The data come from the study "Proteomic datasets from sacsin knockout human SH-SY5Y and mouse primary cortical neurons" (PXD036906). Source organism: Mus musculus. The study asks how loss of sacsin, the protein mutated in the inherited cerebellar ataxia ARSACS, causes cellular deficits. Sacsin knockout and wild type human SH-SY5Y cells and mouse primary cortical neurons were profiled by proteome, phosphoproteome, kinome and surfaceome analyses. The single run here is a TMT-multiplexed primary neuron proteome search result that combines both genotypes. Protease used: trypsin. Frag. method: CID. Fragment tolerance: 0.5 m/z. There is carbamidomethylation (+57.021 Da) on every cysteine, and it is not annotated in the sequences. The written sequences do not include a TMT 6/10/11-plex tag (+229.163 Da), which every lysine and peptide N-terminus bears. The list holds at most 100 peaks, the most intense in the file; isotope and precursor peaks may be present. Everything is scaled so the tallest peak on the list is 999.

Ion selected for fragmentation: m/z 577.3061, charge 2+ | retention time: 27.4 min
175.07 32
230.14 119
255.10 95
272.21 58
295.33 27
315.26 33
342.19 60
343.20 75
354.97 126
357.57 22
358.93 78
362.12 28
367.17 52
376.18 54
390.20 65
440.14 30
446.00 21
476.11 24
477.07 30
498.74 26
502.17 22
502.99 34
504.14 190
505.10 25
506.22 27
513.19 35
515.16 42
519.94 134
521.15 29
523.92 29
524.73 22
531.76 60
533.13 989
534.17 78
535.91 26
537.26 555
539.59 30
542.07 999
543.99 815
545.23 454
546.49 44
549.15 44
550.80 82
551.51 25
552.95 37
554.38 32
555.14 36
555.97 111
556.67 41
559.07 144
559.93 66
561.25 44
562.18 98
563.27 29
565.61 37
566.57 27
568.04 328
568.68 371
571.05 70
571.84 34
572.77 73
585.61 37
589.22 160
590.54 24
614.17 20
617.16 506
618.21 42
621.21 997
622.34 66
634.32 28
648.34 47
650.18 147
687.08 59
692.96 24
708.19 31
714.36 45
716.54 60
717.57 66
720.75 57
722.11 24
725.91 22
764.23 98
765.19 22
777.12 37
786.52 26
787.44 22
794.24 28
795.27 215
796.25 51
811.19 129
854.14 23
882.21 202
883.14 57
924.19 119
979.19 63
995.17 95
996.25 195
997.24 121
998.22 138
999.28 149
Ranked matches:
1) LYDSSPSR 95%
Modified residues: only the fixed ones
Formula: C47[13C]4H81N12[15N]O17
Monoisotopic mass: 1152.5978 Da
Mass error: -0.1 ppm
Share of listed intensity explained: 27%
Source protein: Probable ribonuclease ZC3H12C (Zc3h12c, Q5DTV4)
Protein positions: 757-764
Observed mass: 1152.598 Da
Peaks accounted for:
m/z 175.07: y1
m/z 343.20: b1
m/z 506.22: b2
m/z 515.16: y5-H2O
m/z 533.13: y5
m/z 534.17: y5 iso1
m/z 568.68: prec-H2O++
m/z 621.21: b3
m/z 622.34: b3 iso1
m/z 708.19: b4
m/z 794.24: y7-NH3
m/z 795.27: b5
m/z 796.25: b5 iso1
m/z 811.19: y7